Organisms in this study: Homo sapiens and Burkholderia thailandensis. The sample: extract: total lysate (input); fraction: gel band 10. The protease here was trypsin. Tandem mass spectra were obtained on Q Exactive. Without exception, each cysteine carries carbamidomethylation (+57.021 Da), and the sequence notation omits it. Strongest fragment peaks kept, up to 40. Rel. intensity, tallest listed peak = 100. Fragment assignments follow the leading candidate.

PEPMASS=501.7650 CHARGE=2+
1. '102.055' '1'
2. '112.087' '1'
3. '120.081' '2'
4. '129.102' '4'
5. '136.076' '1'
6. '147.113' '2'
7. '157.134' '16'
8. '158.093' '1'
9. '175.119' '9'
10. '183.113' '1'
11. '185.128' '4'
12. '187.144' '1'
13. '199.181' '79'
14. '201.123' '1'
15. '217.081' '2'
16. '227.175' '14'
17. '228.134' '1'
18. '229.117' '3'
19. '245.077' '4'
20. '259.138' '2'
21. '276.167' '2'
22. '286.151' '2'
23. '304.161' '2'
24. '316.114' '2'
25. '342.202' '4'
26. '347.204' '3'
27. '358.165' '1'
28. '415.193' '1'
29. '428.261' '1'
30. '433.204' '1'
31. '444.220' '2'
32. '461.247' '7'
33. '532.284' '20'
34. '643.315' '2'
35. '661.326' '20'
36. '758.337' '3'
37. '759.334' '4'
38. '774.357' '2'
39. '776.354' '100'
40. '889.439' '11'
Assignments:
- y1 +R, 175.119
- y2 +T, 276.167
- y3 +A, 347.204
- y4 +N, 461.247
- y5 +A, 532.284
- y6 +E, 661.326
- y7 +D, 776.354
- y8 +I, 889.439
- b2 +LI, 227.175
- b3 +D, 342.202
- y1-NH3, 158.093
- y2-NH3, 259.138
- y4-NH3, 444.220
- y6-H2O, 643.315
- y7-H2O, 758.337
- y7-NH3, 759.334
- a2, 199.181
- internal ID-CO, 201.123
- internal DE-CO, 217.081
- internal ID, 229.117
- internal DE, 245.077
- internal DEA, 316.114
- imm E, 102.055
- imm R-NH3, 112.087
Candidates:
1) LIDEANATR - very strong, 99%
Precursor mass error: +1.3 ppm | Bonds covered: 8 of 8 | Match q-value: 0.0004 | From protein: Ribosome-binding factor A (rbfA, Q2SVG9) | Residues: 110-118 | Taxon: Burkholderia thailandensis